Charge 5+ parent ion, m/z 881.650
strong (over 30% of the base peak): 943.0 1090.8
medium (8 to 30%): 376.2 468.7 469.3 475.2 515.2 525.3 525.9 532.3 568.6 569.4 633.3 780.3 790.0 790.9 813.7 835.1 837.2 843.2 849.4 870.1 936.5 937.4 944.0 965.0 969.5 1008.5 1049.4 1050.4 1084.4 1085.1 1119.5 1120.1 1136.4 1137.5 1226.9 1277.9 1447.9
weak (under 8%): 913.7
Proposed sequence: (tmt)-GIDPPQVLSPDMVPPSERGT(ph)PIPDSSSTLASGEFTGVK(tmt) 15%; or (tmt)-GIDPPQVLSPDMVPPSERGTPIPDSSSTLAS(ph)GEFTGVK(tmt) 15%; or (tmt)-GIDPPQVLSPDMVPPSERGTPIPDS(ph)SSTLASGEFTGVK(tmt) 10%; or (tmt)-GIDPPQVLSPDMVPPSERGTPIPDSSS(ph)TLASGEFTGVK(tmt) 10%; or anything else 50%
Annotation for the first candidate:
| m/z | ion |
|---|---|
| 376.2 | y1 |
| 475.2 | y2 |
| 532.3 | y3 |
| 633.3 | y4 |
| 780.3 | y5 |
| 943.0 | y25+++ |
| 515.2 | b3 |
| 837.2 | b6 |
| 936.5 | b7 |
| 1049.4 | b8 |
| 1136.4 | b9 |
| 790.0 | b13++ |
| 1119.5 | b9-NH3 or y30+++ |
| 937.4 | b7 M+1 |

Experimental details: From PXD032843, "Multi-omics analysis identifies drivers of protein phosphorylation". The analysed material came from Mus musculus. Sample conditions: strain: Collaborative Cross strains (mixed in multiplex); material: liver; treatment: fasted 6 hours; extract: Fe-NTA phosphopeptide enrichment; multiplexed samples: male and female mice of 58 Collaborative Cross strains plus pooled reference. Proteolysis was carried out with trypsin. Precursor fragmentation: CID. Expect fragment mass errors of up to 0.5 m/z.